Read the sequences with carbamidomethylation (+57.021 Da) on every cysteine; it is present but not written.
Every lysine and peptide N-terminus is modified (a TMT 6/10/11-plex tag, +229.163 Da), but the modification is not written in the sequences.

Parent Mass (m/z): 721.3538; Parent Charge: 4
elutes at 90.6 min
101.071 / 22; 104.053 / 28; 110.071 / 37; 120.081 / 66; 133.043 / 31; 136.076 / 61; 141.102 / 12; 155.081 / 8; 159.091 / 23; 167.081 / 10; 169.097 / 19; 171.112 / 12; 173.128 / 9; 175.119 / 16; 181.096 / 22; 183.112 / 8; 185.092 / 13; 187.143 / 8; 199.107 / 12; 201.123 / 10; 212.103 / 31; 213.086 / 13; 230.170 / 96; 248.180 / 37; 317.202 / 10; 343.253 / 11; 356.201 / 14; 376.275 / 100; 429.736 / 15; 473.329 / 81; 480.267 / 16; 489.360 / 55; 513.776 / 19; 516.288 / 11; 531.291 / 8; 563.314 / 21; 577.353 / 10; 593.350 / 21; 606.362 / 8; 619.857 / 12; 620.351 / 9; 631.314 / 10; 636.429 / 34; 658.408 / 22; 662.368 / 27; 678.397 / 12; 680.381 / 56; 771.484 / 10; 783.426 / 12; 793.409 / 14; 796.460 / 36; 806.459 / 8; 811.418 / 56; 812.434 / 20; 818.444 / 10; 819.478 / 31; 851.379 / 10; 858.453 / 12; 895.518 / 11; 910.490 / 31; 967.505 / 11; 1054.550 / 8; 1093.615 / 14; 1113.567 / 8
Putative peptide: SYLSMVGSCCTSP(ox)NPTVCFLK (fair, 80%); alternatively SYLSMVGSCCTSPNP(ox)TVCFLK (speculative, 15%)
These differ only in where the modification sits.
Observed mass: 2881.386 Da
Fragment ions for the first candidate:
376.275 → y1
489.360 → y2
636.429 → y3
796.460 → y4
895.518 → y5
1093.615 → y7
317.202 → b1
480.267 → b2
593.350 → b3
680.381 → b4
811.418 → b5
910.490 → b6
967.505 → b7
1054.550 → b8
662.368 → b4-H2O
793.409 → b5-H2O
783.426 → a5
171.112 → int. PT-CO
173.128 → int. LS-CO
181.096 → int. PT-H2O
183.112 → int. LS-H2O
199.107 → int. PT
201.123 → int. LS
212.103 → int. NP
104.053 → M immonium
120.081 → F immonium
133.043 → C(cam) immonium
136.076 → Y immonium
230.170 → tag ion

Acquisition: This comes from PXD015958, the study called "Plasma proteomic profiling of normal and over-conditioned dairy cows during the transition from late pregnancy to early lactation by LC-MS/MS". The sample was taken from Bos taurus. Sample details: strain: Holstein; material: blood plasma. The protease here was trypsin. The spectra were recorded on Q Exactive Plus.